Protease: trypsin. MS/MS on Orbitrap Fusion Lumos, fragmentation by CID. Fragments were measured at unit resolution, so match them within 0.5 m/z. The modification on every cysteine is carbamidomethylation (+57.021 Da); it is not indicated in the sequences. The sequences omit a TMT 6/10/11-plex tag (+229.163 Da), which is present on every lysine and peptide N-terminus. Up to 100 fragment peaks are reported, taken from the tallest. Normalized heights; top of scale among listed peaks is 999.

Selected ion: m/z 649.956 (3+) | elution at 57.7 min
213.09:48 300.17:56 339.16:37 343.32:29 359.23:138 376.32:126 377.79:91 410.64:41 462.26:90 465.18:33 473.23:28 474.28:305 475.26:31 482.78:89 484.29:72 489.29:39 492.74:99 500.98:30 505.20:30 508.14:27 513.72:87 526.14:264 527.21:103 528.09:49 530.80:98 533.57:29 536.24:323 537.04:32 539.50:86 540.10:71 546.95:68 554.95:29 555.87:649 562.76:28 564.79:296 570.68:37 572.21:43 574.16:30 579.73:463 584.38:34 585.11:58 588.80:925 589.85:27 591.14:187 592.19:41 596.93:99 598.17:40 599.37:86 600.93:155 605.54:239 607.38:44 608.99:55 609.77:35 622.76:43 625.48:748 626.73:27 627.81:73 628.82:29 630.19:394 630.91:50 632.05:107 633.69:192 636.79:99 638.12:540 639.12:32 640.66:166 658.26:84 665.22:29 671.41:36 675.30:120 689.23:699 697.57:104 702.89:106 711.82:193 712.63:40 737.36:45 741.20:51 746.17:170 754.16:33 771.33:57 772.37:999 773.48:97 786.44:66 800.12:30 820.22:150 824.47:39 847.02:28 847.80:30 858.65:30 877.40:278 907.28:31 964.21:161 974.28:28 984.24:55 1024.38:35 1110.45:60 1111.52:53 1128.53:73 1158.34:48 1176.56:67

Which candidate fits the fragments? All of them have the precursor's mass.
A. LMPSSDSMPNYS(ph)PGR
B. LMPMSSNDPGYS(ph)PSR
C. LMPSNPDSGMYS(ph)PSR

LMPSNPDSGMYS(ph)PSR, labeled C.

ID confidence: 0.99
Peak assignments:
- 772.37: b5
- 588.80: y10²⁺
- 689.23: y5
- 555.87: b9-H2O²⁺
- 579.73: y10-H2O²⁺
- 630.19: b10²⁺
- 536.24: b8²⁺
- 474.28: b2
- 564.79: b9²⁺
- 877.40: y7
- 526.14: y4
- 711.82: b11²⁺
- 746.17: b12-H3PO4²⁺
- 964.21: y8
- 820.22: y6
- 359.23: y3
- 702.89: b11-H2O²⁺
- 527.21: y4+i
- 596.93: y11-H3PO4²⁺
- 636.79: y11-H2O²⁺
- 492.74: b7²⁺
- 773.48: b5+i
- 482.78: y8²⁺
- 658.26: b4
- 1128.53: b9
- 475.26: b2+i
- 343.32: b1
- 508.14: y4-H2O